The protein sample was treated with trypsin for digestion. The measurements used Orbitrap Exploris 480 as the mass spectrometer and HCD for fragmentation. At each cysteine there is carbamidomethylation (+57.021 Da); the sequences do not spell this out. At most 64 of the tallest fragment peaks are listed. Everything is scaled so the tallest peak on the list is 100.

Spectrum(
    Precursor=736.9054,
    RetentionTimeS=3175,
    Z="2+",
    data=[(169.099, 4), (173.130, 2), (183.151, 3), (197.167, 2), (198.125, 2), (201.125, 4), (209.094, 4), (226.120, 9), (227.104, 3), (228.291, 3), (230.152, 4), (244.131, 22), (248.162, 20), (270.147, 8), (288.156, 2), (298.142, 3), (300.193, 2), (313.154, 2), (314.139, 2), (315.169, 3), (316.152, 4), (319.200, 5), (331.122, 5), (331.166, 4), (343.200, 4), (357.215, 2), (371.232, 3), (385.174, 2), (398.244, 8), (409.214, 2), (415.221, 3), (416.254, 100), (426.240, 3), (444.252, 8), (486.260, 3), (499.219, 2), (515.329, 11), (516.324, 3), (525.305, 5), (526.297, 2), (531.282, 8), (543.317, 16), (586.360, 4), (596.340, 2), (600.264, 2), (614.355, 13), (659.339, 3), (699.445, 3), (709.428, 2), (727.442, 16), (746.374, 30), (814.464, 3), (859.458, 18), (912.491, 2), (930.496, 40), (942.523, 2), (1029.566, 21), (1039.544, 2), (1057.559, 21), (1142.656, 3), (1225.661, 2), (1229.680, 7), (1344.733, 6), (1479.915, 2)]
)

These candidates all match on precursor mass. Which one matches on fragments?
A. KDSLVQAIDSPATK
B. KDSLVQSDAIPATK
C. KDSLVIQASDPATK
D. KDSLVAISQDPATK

The answer is D.

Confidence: 0.99
Ions assigned:
169.099 → internal PA
173.130 → internal SL-28
201.125 → internal SL
226.120 → b2-18
227.104 → b2-17
230.152 → y2-18
244.131 → b2
248.162 → y2
270.147 → internal PAT
298.142 → internal DSL-18
300.193 → internal SLV
313.154 → b3-18
314.139 → b3-17
316.152 → internal DSL
319.200 → y3
331.166 → b3
371.232 → internal SLVA
385.174 → internal DPAT
398.244 → y4-18
415.221 → internal DSLV
416.254 → y4
426.240 → b4-18
444.252 → b4
525.305 → b5-18
526.297 → b5-17
531.282 → y5
543.317 → b5
586.360 → a6
596.340 → b6-18
614.355 → b6
659.339 → y6
699.445 → a7
709.428 → b7-18
727.442 → b7
746.374 → y7
814.464 → b8
859.458 → y8
912.491 → y9-18
930.496 → y9
942.523 → b9
1029.566 → y10
1039.544 → b10-18
1057.559 → b10
1142.656 → y11
1225.661 → b12
1229.680 → y12